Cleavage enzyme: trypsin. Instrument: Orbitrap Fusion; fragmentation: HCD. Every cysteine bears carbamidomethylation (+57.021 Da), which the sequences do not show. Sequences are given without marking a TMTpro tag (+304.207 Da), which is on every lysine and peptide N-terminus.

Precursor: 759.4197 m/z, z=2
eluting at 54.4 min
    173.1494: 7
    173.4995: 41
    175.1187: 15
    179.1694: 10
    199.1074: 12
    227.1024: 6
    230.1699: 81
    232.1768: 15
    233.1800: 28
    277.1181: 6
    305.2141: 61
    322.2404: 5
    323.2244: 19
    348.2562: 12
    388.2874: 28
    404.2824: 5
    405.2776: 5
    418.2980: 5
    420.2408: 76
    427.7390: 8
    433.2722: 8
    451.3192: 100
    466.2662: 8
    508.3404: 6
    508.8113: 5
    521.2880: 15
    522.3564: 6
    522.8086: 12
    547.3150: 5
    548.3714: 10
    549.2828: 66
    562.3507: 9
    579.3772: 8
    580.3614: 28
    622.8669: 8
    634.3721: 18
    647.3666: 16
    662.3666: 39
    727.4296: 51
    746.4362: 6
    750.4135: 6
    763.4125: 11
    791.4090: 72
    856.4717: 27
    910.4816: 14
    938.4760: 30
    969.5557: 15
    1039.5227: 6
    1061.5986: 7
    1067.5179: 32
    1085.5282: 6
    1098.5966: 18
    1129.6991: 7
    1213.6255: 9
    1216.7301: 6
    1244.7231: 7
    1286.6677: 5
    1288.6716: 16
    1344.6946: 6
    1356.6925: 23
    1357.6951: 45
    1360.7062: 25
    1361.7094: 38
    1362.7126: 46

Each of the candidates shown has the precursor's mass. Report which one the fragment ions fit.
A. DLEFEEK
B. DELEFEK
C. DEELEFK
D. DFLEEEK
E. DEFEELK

Choice B (DELEFEK).

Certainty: 0.99
Matched peaks: 451.32 [y1] | 580.36 [y2] | 727.43 [y3] | 856.47 [y4] | 969.56 [y5] | 1098.60 [y6] | 420.24 [b1] | 549.28 [b2] | 662.37 [b3] | 791.41 [b4] | 938.48 [b5] | 1067.52 [b6] | 562.35 [y2-H2O] | 521.29 [a2] | 634.37 [a3] | 763.41 [a4] | 910.48 [a5] | 1039.52 [a6] | 750.41 [p-H2O++] | 277.12 [int(EF)] | 305.21 [whole tag]